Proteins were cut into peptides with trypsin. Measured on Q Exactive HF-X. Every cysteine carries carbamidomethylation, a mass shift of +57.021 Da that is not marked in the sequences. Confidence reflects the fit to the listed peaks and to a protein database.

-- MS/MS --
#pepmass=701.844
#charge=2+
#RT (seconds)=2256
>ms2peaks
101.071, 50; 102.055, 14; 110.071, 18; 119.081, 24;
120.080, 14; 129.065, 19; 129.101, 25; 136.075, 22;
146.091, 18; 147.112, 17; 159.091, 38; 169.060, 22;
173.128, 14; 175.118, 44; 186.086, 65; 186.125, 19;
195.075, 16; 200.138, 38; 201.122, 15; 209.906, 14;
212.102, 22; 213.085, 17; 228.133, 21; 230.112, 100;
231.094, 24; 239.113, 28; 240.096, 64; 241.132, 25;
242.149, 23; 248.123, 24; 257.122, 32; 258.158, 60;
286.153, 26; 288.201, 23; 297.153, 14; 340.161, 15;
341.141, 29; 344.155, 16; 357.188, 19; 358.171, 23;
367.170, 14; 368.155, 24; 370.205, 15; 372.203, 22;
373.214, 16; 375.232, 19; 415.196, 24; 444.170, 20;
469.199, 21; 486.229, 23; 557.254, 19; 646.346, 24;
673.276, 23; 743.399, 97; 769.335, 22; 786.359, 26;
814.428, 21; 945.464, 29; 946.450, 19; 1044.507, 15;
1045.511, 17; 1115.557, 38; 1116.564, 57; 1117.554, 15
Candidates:
#1 TQNAEEIIQQQT (confidence 99%)
PTMs: none
Backbone bonds with an ion: 6 of 11
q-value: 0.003
Measured neutral mass: 1401.673 Da
Peptide ends: one end was not made by the enzyme
Ions assigned: 230.112 = b2 | 101.071 = imm. Q | 786.359 = b7 | 415.196 = b4 | 231.094 = y2-NH3 | 248.123 = y2 | 673.276 = b6 | 486.229 = y4-H2O | 358.171 = y3-H2O | 212.102 = b2-H2O | 769.335 = b7-NH3 | 444.170 = internal-NAEE | 213.085 = b2-NH3 | 344.155 = b3 | 370.205 = internal-IQQ | 102.055 = y1-H2O